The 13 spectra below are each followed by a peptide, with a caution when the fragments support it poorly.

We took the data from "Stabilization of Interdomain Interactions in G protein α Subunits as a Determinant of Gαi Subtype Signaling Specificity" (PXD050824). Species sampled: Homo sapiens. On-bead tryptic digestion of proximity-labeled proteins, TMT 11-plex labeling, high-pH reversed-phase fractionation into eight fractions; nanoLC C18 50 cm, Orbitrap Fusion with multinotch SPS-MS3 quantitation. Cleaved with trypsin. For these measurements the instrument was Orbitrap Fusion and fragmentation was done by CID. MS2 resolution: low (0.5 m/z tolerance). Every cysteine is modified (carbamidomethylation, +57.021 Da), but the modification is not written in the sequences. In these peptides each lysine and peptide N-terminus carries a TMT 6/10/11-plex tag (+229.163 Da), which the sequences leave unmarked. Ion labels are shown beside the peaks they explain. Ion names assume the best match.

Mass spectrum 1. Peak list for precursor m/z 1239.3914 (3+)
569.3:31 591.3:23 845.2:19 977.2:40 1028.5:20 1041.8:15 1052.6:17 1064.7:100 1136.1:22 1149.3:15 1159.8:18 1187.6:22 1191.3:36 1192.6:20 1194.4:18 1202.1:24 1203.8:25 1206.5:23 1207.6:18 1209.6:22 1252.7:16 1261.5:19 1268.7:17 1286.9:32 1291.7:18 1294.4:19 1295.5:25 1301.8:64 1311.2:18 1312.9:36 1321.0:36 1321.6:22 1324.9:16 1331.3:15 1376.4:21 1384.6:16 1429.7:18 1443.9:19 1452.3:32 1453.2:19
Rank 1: unidentified

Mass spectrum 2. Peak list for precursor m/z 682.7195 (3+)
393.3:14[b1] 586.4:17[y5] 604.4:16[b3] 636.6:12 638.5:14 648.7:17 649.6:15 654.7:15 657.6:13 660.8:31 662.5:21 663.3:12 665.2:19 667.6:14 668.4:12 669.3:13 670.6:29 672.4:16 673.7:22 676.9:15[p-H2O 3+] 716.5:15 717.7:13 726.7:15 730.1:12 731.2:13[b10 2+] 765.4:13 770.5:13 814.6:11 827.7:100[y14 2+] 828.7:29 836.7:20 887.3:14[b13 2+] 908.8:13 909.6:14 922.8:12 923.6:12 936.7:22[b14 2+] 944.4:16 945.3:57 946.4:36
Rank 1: YPNINVNFLRPSQVR (prob. 0.40)

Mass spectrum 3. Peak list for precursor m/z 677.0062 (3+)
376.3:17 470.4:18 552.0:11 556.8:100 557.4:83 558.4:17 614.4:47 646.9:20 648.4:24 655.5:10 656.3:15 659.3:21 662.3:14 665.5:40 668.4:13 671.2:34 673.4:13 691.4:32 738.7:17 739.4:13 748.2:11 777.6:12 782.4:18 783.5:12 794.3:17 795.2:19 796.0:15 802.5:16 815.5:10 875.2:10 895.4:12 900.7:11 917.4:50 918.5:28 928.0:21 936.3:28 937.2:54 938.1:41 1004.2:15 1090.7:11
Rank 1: not identified

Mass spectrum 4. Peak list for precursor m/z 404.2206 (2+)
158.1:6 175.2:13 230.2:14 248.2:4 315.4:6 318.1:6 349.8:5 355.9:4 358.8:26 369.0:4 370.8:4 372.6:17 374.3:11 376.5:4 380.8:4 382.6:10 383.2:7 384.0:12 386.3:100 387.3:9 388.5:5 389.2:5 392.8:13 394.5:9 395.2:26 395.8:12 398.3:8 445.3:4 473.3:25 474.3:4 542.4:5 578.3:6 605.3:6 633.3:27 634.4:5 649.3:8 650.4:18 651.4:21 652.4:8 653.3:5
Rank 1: no peptide assigned

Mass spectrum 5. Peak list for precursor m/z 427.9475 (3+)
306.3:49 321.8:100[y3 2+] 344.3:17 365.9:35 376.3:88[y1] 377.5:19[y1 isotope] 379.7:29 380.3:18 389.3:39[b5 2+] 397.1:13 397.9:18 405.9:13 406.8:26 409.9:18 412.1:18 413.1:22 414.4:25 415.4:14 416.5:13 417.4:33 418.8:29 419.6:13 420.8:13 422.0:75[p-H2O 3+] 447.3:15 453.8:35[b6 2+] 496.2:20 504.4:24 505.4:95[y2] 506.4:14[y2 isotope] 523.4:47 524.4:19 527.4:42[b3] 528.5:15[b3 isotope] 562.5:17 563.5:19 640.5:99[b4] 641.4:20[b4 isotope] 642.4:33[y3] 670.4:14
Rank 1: ALLIHEK (prob. 0.75)

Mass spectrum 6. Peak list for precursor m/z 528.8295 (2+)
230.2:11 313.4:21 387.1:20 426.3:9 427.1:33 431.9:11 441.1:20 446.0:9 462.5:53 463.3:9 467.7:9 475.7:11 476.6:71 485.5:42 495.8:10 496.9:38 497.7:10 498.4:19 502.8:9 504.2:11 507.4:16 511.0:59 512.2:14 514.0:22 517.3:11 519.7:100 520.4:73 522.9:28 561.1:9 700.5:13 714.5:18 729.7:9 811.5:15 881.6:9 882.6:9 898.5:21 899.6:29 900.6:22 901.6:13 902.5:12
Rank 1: none found

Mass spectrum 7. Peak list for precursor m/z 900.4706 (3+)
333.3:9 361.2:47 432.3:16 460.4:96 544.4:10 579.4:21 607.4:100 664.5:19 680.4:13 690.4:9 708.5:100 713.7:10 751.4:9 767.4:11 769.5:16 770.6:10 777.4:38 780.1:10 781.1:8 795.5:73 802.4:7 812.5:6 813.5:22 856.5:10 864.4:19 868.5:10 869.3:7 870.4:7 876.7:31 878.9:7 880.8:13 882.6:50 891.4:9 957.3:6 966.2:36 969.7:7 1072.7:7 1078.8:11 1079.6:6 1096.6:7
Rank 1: not identified

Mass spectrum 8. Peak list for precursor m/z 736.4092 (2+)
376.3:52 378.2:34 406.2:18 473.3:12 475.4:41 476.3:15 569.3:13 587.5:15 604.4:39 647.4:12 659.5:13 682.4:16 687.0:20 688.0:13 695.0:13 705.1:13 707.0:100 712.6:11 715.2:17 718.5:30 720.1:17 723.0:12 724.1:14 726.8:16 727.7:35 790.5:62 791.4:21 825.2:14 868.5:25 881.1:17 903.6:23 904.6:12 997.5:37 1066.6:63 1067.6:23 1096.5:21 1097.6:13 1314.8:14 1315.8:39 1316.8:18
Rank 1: unassigned

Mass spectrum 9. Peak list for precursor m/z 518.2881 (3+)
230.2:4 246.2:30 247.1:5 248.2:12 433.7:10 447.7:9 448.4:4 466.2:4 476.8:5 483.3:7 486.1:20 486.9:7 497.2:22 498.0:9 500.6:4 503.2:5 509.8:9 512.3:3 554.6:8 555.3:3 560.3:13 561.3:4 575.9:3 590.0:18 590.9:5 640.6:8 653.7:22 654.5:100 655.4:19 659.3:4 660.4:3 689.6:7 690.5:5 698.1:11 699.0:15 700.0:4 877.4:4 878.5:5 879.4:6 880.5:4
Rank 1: not identified

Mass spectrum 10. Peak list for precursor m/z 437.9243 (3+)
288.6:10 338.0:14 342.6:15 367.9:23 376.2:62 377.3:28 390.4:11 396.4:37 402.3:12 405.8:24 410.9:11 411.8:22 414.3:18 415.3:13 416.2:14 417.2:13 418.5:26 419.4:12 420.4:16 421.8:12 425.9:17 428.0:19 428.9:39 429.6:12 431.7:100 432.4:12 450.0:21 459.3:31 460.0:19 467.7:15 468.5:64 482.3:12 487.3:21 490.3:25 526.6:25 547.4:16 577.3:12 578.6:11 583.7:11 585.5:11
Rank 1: unassigned

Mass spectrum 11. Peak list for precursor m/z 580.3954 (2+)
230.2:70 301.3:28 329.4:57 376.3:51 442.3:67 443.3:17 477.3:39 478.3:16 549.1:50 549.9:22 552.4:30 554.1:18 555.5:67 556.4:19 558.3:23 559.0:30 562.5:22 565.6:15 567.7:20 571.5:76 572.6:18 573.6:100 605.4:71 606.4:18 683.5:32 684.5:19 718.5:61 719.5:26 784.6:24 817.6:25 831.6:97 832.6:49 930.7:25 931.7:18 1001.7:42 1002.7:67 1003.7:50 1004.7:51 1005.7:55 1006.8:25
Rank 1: unknown

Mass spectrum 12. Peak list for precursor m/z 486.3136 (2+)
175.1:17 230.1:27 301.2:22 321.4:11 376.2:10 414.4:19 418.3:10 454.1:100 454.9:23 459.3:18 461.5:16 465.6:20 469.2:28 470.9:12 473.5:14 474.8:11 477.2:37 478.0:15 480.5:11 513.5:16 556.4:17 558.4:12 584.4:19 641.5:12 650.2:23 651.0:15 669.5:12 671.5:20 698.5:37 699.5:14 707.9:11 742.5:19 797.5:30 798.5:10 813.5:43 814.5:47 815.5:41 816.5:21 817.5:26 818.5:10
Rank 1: no reliable match

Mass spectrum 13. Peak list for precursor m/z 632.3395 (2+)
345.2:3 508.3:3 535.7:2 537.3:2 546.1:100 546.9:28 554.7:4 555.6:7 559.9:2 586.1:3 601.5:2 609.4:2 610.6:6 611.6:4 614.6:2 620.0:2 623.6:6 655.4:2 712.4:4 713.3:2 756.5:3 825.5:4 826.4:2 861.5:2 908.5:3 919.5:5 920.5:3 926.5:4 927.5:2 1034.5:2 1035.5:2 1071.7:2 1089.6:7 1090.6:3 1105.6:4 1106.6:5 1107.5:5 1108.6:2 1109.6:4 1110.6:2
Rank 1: unidentified